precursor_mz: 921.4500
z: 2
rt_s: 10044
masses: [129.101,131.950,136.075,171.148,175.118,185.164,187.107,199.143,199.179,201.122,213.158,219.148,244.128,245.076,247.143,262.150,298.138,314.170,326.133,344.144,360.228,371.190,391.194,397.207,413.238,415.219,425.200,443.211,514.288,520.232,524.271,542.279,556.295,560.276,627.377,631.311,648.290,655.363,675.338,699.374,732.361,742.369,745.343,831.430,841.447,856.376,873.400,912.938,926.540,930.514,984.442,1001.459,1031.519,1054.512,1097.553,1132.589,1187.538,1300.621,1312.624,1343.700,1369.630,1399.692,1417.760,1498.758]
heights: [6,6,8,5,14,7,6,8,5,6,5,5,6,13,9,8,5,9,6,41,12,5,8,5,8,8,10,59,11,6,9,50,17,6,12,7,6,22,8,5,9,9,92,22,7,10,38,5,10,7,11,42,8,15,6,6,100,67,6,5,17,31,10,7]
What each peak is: 171.148 internal VV-28, 175.118 y1, 185.164 internal VI-28, 199.143 internal VV, 213.158 internal VI, 245.076 b2, 262.150 y2, 314.170 internal DVV, 326.133 b3-18, 344.144 b3, 391.194 y3, 413.238 internal DVVV, 415.219 a4, 425.200 b4-18, 443.211 b4, 514.288 a5, 520.232 y4, 524.271 b5-18, 542.279 b5, 648.290 y6, 655.363 b6, 745.343 y7, 841.447 b7, 856.376 y8-17, 873.400 y8, 912.938 p-17^2, 984.442 y9-17, 1001.459 y9, 1097.553 b9, 1187.538 y10, 1300.621 y11, 1399.692 y12, 1498.758 y13
Candidates: {"EDVVVIWQQPGAEESR": 0.99}
Molecular formula: C80H124N22O28
Theoretical neutral mass: 1840.8955 Da
Cleavages seen: 13 of 15
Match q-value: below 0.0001

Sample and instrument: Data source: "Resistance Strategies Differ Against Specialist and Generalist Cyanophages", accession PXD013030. Sample conditions: organism: Synechococcus; treatment: cyanophage infection. Protein digestion was performed with trypsin. Fragmentation: HCD; instrument: Q Exactive.